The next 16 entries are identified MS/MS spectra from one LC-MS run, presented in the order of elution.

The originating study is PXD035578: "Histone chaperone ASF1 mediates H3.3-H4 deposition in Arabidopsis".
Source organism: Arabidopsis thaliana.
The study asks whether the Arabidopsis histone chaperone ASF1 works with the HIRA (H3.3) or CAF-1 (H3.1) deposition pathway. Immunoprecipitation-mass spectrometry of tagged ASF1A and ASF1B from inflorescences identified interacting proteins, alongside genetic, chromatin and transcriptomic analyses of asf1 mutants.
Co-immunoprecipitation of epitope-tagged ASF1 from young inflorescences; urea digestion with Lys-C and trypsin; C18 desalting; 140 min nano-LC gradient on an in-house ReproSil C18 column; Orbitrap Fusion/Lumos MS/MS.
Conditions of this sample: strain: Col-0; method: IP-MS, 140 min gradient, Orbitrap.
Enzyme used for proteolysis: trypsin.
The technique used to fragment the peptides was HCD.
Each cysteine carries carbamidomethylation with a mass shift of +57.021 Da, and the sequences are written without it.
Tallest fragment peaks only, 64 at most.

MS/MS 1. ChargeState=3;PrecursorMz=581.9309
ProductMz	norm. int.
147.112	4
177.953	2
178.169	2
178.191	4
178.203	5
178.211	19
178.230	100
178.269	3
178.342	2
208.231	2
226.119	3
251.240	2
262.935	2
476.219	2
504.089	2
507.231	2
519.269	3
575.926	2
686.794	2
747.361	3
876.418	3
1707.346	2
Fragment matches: 147.11 [y1], 747.36 [y7], 876.42 [y8], 519.27 [y5], 507.23 [y9(2+)], 686.79 [y12(2+)], 575.93 [p-H2O(3+)]
Ranking:
1) ENKEETHENNGESVK (confidence 0.90)
Modifications: none | Bond coverage: 6 of 14 | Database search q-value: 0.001 | Neutral mass: 1742.771 Da

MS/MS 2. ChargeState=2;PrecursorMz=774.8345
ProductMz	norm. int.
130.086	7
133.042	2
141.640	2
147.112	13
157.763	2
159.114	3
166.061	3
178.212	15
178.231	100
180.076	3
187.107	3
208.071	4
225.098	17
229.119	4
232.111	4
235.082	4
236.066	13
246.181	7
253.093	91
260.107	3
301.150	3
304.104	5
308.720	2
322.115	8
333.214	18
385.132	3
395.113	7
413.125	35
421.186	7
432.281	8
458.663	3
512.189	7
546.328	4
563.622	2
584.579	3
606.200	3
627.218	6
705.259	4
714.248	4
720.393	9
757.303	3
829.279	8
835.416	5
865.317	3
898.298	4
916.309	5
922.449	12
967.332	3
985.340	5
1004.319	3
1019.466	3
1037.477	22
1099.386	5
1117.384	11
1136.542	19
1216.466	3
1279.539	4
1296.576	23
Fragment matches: 253.09 [b2], 413.13 [b3], 1296.58 [y12], 1037.48 [y10], 1136.54 [y11], 333.21 [y3], 225.10 [a2], 147.11 [y1], 922.45 [y9], 1117.38 [b10], 720.39 [y7], 829.28 [b7], 432.28 [y4], 130.09 [y1-NH3], 395.11 [b3-H2O], 512.19 [b4], 246.18 [y2], 627.22 [b5], 916.31 [b8], 835.42 [y8], 985.34 [b9-H2O], 1099.39 [b10-H2O], 235.08 [b2-H2O], 898.30 [b8-H2O], 232.11 [CV-CO internal], 546.33 [y5], 714.25 [b6], 1279.54 [y12-NH3], 1216.47 [b11], 187.11 [VS internal], 1019.47 [y10-H2O], 458.66 [b8(2+)], 260.11 [CV internal], 385.13 [a3], 301.15 [SNV internal], 159.11 [VS-CO internal], 133.04 [Imm-C(cam)]
Ranking:
1) DHCVDSDSSNVSVK (confidence 0.99)
Modifications: only the fixed ones | Bond coverage: 12 of 13 | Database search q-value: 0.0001 | Neutral mass: 1547.654 Da

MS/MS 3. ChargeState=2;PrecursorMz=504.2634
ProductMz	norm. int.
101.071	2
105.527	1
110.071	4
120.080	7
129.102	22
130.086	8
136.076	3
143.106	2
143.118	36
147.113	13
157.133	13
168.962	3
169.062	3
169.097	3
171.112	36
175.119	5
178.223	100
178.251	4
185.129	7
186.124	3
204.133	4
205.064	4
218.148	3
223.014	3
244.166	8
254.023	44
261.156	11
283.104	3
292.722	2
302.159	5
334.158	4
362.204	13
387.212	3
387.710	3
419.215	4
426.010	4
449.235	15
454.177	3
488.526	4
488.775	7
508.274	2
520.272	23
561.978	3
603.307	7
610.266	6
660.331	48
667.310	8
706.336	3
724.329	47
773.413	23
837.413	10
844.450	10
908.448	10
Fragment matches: 660.33 [y8-CH4SO], 724.33 [y8], 143.12 [a2], 171.11 [b2], 773.41 [y9-CH4SO], 520.27 [y6], 129.10 [y1-H2O], 449.24 [y5], 147.11 [y1], 362.20 [y4], 261.16 [y3], 844.45 [y10-CH4SO], 837.41 [y9], 908.45 [y10], 130.09 [y1-NH3], 667.31 [y7], 603.31 [y7-CH4SO], 302.16 [y7-CH4SO(2+)], 334.16 [y7(2+)], 419.22 [y9(2+)], 204.13 [y2], 186.12 [y2-H2O], 387.21 [y9-CH4SO(2+)]
Ranking:
1) VALGM(+15.99)ASTGGK (confidence 0.99)
Modifications: oxidation on M5 | Bond coverage: 10 of 10 | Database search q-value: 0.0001 | Neutral mass: 1006.512 Da

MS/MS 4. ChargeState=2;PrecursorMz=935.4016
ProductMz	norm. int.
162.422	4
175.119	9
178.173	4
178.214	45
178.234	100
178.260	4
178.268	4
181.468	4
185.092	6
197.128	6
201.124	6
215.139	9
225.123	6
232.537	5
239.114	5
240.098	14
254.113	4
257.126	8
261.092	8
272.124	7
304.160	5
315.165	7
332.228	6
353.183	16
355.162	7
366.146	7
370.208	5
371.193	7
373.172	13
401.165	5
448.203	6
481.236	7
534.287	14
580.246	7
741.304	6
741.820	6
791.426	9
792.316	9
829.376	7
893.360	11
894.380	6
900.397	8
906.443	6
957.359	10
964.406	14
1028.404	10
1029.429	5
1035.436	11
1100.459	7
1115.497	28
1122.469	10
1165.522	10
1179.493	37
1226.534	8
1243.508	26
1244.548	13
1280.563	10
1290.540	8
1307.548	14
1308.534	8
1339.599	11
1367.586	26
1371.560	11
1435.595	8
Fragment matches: 1179.49 [y11-CH4SO], 1243.51 [y11], 353.18 [b3-H2O], 1307.55 [y12-CH4SO], 964.41 [y8-CH4SO], 1371.56 [y12], 1035.44 [y9-CH4SO], 957.36 [y7], 1122.47 [y10-CH4SO], 1028.40 [y8], 175.12 [y1], 792.32 [y6-CH4SO], 215.14 [a2], 1290.54 [b12], 371.19 [b3], 481.24 [b4-H2O], 580.25 [y4], 225.12 [b2-H2O], 741.30 [y13-H2O(2+)], 304.16 [y2]
Ranking:
1) ELQQQGSAATEM(+15.99)EM(+15.99)ER (confidence 0.99)
Modifications: oxidation on M12 and oxidation on M14 | Bond coverage: 8 of 15 | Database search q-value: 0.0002 | Neutral mass: 1868.789 Da

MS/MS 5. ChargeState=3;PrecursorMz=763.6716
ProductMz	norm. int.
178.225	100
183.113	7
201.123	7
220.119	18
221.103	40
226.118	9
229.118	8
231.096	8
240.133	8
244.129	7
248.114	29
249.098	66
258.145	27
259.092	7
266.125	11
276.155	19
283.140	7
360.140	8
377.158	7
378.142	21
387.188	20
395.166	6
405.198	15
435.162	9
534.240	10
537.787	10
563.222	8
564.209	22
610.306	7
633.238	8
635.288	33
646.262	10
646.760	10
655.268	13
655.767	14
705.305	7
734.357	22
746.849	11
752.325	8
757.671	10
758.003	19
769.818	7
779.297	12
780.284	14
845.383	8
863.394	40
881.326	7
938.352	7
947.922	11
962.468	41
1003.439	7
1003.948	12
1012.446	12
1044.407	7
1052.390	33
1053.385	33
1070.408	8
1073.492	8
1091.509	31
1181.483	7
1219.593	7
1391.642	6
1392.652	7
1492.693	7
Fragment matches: 249.10 [b2-NH3], 962.47 [y8], 863.39 [y7], 1053.39 [b10-NH3], 1052.39 [b10-H2O], 635.29 [y5], 1091.51 [y9], 248.11 [b2-H2O], 258.15 [y2-H2O], 564.21 [b5-NH3], 734.36 [y6], 378.14 [b3-NH3], 387.19 [y3-H2O], 276.16 [y2], 758.00 [p-NH3(3+)], 405.20 [y3], 780.28 [b7-NH3], 655.77 [b12-NH3(2+)], 655.27 [b12-H2O(2+)], 1012.45 [y18(2+)], 779.30 [b7-H2O], 1003.95 [y18-H2O(2+) 13C], 266.13 [b2], 947.92 [y17(2+)], 746.85 [y13(2+)], 534.24 [y4], 757.67 [p-H2O(3+)], 435.16 [b4-NH3], 1073.49 [y9-H2O], 845.38 [y7-H2O], 563.22 [b5-H2O], 360.14 [TEE internal], 231.10 [ET internal], 229.12 [EV internal], 1070.41 [b10], 201.12 [VT internal], 881.33 [b8-NH3], 1492.69 [y13], 769.82 [b14-NH3(2+)], 1392.65 [y12 13C], 183.11 [VT-H2O internal], 1003.44 [y18-H2O(2+)], 938.35 [b9-NH3], 377.16 [b3-H2O], 244.13 [DK internal], 610.31 [y10(2+)], 259.09 [EE internal], 1219.59 [y10], 1391.64 [y12], 395.17 [b3]
Ranking:
1) QHEGESETGDKEVEVTEEEK (confidence 0.99)
Modifications: none | Bond coverage: 13 of 19 | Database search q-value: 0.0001 | Neutral mass: 2287.993 Da

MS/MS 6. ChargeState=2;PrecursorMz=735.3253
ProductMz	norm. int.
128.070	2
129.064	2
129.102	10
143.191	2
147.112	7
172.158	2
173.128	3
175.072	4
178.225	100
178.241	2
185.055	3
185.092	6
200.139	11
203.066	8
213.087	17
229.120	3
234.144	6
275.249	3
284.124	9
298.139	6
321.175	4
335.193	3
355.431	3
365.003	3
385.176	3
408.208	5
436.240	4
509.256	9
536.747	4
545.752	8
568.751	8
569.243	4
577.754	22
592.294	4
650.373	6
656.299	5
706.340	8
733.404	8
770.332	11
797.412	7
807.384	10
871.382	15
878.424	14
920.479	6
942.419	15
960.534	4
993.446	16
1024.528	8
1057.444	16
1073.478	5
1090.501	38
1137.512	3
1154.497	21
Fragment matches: 1090.50 [y11-CH4SO], 577.75 [y11(2+)], 1154.50 [y11], 1057.44 [y10], 993.45 [y10-CH4SO], 871.38 [y8], 942.42 [y9], 878.42 [y9-CH4SO], 770.33 [y7], 129.10 [y1-H2O], 807.38 [y8-CH4SO], 509.26 [y5], 284.12 [PDA internal], 545.75 [y11-CH4SO(2+)], 203.07 [b2], 568.75 [y11-H2O(2+)], 706.34 [y7-CH4SO], 147.11 [y1], 298.14 [b3-H2O], 234.14 [y2], 408.21 [y4], 569.24 [y11-NH3(2+)], 175.07 [a2], 321.18 [y3], 592.29 [y6-CH4SO], 185.06 [b2-H2O]
Ranking:
1) DSLPDATNM(+15.99)TSSSK (confidence 0.99)
Modifications: oxidation on M9 | Bond coverage: 11 of 13 | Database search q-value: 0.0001 | Neutral mass: 1468.636 Da

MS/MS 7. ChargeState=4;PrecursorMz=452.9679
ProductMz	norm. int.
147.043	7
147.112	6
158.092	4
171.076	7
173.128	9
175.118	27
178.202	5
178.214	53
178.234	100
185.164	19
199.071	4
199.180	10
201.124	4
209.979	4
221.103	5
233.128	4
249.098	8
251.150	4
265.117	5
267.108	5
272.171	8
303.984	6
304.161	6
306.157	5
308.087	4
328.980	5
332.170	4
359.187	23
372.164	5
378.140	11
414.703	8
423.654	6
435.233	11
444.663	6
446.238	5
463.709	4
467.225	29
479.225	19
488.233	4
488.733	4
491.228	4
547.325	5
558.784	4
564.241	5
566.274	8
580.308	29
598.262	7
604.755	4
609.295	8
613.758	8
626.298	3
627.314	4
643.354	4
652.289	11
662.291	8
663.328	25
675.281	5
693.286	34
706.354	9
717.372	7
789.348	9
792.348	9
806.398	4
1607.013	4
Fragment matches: 175.12 [y1], 652.29 [y5], 435.23 [y3], 199.18 [a2], 789.35 [y6], 613.76 [y11(2+)], 662.29 [y12(2+)], 604.76 [y11-H2O(2+)], 491.23 [b15(3+)], 158.09 [y1-NH3], 463.71 [y7(2+)]
Ranking:
1) IITSAPGAGDHHGCPYR (confidence 0.90)
Modifications: only the fixed ones | Bond coverage: 8 of 16 | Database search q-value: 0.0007 | Neutral mass: 1807.842 Da

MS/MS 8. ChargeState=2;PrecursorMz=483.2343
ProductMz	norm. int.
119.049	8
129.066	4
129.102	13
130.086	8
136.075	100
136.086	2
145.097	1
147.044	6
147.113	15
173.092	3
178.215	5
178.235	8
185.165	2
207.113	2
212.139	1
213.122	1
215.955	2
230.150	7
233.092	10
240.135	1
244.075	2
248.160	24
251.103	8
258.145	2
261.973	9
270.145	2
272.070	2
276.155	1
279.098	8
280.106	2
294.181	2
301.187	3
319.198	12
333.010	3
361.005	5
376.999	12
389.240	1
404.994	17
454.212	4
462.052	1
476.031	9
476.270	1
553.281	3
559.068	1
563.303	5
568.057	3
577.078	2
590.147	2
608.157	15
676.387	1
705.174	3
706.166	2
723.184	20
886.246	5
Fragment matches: 147.11 [y1], 129.10 [y1-H2O], 130.09 [y1-NH3], 563.30 [y5], 258.15 [y2-H2O], 272.07 [b2-H2O], 676.39 [y6], 476.27 [y4], 276.16 [y2], 389.24 [y3]
Ranking:
1) ECISSLEK (confidence 0.90)
Modifications: only the fixed ones | Bond coverage: 6 of 7 | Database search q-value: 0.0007 | Neutral mass: 964.454 Da

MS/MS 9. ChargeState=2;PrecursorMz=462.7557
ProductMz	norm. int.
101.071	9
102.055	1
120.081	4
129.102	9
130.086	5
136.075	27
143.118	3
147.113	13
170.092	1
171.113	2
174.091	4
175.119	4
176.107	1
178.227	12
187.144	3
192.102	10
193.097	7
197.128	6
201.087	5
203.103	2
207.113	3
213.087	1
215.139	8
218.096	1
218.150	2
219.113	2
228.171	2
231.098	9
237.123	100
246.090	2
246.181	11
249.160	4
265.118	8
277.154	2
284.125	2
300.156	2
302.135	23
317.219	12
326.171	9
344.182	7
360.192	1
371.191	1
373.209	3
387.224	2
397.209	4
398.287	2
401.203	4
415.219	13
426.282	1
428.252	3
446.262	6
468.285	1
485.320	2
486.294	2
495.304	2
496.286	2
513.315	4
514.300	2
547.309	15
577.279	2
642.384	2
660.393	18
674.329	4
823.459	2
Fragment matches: 237.12 [a2], 136.08 [Imm-Y], 302.14 [TEA internal], 660.39 [y6], 547.31 [y5], 147.11 [y1], 415.22 [LTEA internal], 317.22 [y3], 246.18 [y2], 231.10 [TE internal], 326.17 [LTE-H2O internal], 129.10 [y1-H2O], 215.14 [LT internal], 265.12 [b2], 344.18 [LTE internal], 446.26 [y4], 197.13 [LT-H2O internal], 130.09 [y1-NH3], 201.09 [EA internal], 249.16 [YL-CO internal], 401.20 [TEAV internal], 187.14 [LT-CO internal], 143.12 [AV-CO internal], 428.25 [y4-H2O], 642.38 [y6-H2O], 171.11 [AV internal], 823.46 [y7], 284.13 [TEA-H2O internal], 203.10 [TE-CO internal], 277.15 [YL internal], 300.16 [EAV internal], 228.17 [y2-H2O], 360.19 [b3-H2O], 102.06 [Imm-E], 213.09 [TE-H2O internal]
Ranking:
1) TYLTEAVK (confidence 0.99)
Modifications: none | Bond coverage: 7 of 7 | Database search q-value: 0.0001 | Neutral mass: 923.497 Da

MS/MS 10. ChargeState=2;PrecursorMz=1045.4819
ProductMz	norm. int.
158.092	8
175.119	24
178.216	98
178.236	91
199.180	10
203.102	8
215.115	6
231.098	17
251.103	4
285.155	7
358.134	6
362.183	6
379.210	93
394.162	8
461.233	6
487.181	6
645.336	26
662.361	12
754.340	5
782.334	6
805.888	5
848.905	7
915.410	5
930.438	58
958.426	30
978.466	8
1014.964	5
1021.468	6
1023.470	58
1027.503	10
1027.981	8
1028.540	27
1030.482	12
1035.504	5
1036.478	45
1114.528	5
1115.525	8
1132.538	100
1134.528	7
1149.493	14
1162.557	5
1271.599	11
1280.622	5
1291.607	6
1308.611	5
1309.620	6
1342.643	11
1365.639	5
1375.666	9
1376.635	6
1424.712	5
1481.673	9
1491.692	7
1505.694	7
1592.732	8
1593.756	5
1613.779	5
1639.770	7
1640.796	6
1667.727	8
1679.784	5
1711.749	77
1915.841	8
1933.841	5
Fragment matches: 1132.54 [y12], 379.21 [y3], 1711.75 [b17], 930.44 [y18(2+)], 1036.48 [p-H2O(2+)], 958.43 [b8], 175.12 [y1], 231.10 [b2], 1271.60 [y13-NH3], 1342.64 [y14-NH3], 978.47 [y10], 203.10 [a2], 394.16 [b3], 1115.53 [y12-NH3], 158.09 [y1-NH3], 1592.73 [y16-NH3], 1915.84 [b19], 1491.69 [b15-H2O], 1505.69 [y15-NH3], 848.91 [y17(2+)], 1291.61 [b12-NH3], 362.18 [y3-NH3], 1309.62 [b12 13C], 215.12 [y2-NH3], 782.33 [y8], 1308.61 [b12], 1679.78 [y17-NH3], 1365.64 [b13], 1114.53 [y12-H2O], 1280.62 [a12], 251.10 [YS internal]
Ranking:
1) TEYSSYARPGPVGSGSDFGR (confidence 0.90)
Modifications: none | Bond coverage: 8 of 19 | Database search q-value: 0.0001 | Neutral mass: 2088.949 Da

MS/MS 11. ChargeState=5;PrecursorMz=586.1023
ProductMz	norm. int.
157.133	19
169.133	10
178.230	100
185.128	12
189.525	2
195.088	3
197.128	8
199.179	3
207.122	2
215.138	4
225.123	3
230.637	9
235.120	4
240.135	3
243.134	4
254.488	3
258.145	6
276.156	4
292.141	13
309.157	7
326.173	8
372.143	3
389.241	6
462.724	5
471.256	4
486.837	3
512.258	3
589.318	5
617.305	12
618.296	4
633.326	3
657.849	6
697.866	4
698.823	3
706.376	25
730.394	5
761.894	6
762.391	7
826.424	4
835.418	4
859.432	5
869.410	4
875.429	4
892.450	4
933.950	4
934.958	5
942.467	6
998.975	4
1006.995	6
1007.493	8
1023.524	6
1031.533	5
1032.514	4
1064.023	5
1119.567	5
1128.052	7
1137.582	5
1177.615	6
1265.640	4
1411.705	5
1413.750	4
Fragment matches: 706.38 [y12(2+)], 157.13 [a2], 292.14 [PGH internal], 617.31 [PGHPVE internal], 185.13 [b2], 326.17 [PVE internal], 1007.49 [y17(2+) 13C], 1128.05 [y19(2+)], 762.39 [y13-NH3(2+) 13C], 942.47 [y16(2+)], 258.15 [y2-H2O], 1177.62 [y10], 1007.00 [y17(2+)], 761.89 [y13-NH3(2+)], 389.24 [y3], 657.85 [y11(2+)], 589.32 [y10(2+)], 276.16 [y2], 697.87 [y12-NH3(2+)], 933.95 [y16-NH3(2+)], 826.42 [y14-NH3(2+)], 471.26 [y12(3+)], 875.43 [b16(2+)]
Ranking:
1) IAPGHPVEIETNEQPHSNRFNAVIEK (confidence 0.90)
Modifications: none | Bond coverage: 9 of 25 | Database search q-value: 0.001 | Neutral mass: 2925.475 Da

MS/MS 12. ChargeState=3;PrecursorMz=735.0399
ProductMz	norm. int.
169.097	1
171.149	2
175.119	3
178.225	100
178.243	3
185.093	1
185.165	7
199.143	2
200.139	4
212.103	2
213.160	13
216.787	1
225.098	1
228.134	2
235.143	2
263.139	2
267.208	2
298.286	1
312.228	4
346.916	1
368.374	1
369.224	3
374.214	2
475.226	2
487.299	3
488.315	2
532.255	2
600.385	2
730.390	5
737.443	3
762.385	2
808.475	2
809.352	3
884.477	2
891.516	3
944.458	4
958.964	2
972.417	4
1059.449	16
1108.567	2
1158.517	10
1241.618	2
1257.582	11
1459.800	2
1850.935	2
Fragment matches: 730.39 [y14-CH4SO(2+)], 200.14 [a2], 944.46 [b9-H2O], 737.44 [y6], 487.30 [y4], 175.12 [y1], 891.52 [y8-CH4SO], 369.22 [y6(2+)], 808.48 [y7], 762.39 [y14(2+)], 228.13 [b2], 600.39 [y5], 374.21 [y3]
Ranking:
1) NIDLSHPANASQM(+15.99)AHILQAR (confidence 0.90)
Modifications: oxidation on M13 | Bond coverage: 8 of 19 | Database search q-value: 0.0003 | Neutral mass: 2202.098 Da

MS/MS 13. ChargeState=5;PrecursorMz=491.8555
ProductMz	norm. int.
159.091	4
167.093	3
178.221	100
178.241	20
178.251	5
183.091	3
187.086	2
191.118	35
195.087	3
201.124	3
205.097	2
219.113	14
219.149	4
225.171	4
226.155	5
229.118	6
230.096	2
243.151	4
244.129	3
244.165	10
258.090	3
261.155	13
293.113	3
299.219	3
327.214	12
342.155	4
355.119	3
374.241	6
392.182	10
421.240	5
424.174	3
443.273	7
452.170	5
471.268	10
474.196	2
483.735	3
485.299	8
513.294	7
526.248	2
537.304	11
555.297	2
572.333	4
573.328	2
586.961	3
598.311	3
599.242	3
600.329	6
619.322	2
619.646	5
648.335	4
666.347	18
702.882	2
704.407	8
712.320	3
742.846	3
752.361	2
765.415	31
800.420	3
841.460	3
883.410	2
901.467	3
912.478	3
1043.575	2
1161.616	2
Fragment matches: 327.21 [b3], 244.17 [y2], 704.41 [y6], 485.30 [a4], 513.29 [b4], 600.33 [b5], 421.24 [y7(2+)], 226.16 [y2-H2O], 159.09 [Imm-W], 648.34 [y17(3+)], 572.33 [a5], 586.96 [y15(3+)], 841.46 [y7], 299.22 [a3], 619.32 [y16(3+)], 702.88 [y12(2+)], 1043.58 [y9], 526.25 [b9(2+)]
Ranking:
1) RLGWSPCGHFLTTTHGFQKPK (confidence 0.90)
Modifications: only the fixed ones | Bond coverage: 9 of 20 | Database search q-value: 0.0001 | Neutral mass: 2454.241 Da

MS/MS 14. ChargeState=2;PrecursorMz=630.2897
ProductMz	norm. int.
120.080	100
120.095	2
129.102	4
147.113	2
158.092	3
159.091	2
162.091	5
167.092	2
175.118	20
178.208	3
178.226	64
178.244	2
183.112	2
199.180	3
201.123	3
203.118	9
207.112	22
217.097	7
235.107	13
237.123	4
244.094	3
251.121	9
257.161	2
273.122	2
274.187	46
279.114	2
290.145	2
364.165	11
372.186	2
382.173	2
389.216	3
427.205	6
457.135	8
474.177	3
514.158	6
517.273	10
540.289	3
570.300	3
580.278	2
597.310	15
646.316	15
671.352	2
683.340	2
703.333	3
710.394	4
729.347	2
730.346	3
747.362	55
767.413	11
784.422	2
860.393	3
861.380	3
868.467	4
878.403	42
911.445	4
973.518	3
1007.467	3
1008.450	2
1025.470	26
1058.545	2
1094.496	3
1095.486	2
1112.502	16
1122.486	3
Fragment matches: 120.08 [Imm-F], 747.36 [y6], 274.19 [y2], 878.40 [y7], 1025.47 [y8], 207.11 [a2], 175.12 [y1], 1112.50 [y9], 646.32 [y5], 235.11 [b2], 364.17 [b3-H2O], 517.27 [y4], 251.12 [FM-CO internal], 217.10 [b2-H2O], 860.39 [y7-H2O], 861.38 [y7-NH3], 389.22 [y3], 244.09 [QD internal], 1007.47 [y8-H2O], 1094.50 [y9-H2O], 158.09 [y1-NH3], 1008.45 [y8-NH3], 729.35 [y6-H2O], 1095.49 [y9-NH3], 382.17 [b3], 372.19 [y3-NH3], 257.16 [y2-NH3], 279.11 [FM internal]
Ranking:
1) FSFMTEQDVR (confidence 0.99)
Modifications: none | Bond coverage: 9 of 9 | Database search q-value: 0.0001 | Neutral mass: 1258.565 Da

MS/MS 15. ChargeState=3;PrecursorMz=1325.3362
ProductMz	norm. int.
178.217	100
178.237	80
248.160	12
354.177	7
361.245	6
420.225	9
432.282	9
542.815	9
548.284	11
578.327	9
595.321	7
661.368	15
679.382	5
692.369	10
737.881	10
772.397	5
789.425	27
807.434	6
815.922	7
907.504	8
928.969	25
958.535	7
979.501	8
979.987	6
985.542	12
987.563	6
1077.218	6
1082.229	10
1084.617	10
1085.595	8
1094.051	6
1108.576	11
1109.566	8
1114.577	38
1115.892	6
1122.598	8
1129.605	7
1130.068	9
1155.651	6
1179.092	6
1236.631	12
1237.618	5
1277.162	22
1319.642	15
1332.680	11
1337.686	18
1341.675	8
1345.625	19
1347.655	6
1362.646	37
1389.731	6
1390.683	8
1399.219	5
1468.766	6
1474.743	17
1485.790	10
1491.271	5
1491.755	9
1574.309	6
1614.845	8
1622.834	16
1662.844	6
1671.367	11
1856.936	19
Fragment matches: 789.43 [y8-NH3], 928.97 [y19(2+)], 1277.16 [y27(2+)], 1856.94 [y19], 1337.69 [y14], 1474.74 [y15], 1622.83 [y33(2+)], 1319.64 [p-NH3(3+)], 661.37 [PPPQQI internal], 1236.63 [y13], 248.16 [y2], 1332.68 [y28-NH3(2+)], 1671.37 [y34(2+)], 548.28 [PPPQQ internal], 737.88 [y15(2+)], 692.37 [PPQQIQ internal], 420.23 [PPPQ internal], 432.28 [y4], 907.50 [y9], 1122.60 [y12], 979.50 [y20(2+)], 815.92 [y17(2+)], 354.18 [PQQ internal], 595.32 [PQQIQ internal], 1094.05 [y23(2+)], 1662.84 [y34-NH3(2+)], 1574.31 [y32(2+)], 1179.09 [y25(2+)], 361.25 [y3]
Ranking:
1) LTDESSPPPQQIQPVVAASATPEGVHTNGSATSSSLAITK (confidence 0.90)
Modifications: none | Bond coverage: 17 of 39 | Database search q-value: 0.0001 | Neutral mass: 3972.987 Da

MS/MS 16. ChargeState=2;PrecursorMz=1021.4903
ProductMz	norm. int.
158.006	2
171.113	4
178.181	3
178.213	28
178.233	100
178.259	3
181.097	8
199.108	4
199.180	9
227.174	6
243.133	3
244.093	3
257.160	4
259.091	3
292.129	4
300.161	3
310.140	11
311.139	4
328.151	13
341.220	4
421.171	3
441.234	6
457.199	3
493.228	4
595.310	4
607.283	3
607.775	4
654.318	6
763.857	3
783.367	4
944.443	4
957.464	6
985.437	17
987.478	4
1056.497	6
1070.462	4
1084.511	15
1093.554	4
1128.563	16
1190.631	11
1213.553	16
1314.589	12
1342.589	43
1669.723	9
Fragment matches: 1342.59 [b12], 985.44 [b9], 1213.55 [b11], 1128.56 [y11], 1084.51 [b10], 328.15 [EPT internal], 1314.59 [a12], 310.14 [EPT-H2O internal], 1669.72 [b15], 441.23 [PTEI internal], 654.32 [b6], 493.23 [b9(2+)], 783.37 [b7], 607.28 [b11(2+)]
Ranking:
1) VDRPADEMAVEEPTEIIGA (confidence 0.90)
Modifications: none | Bond coverage: 8 of 18 | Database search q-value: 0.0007 | Neutral mass: 2040.966 Da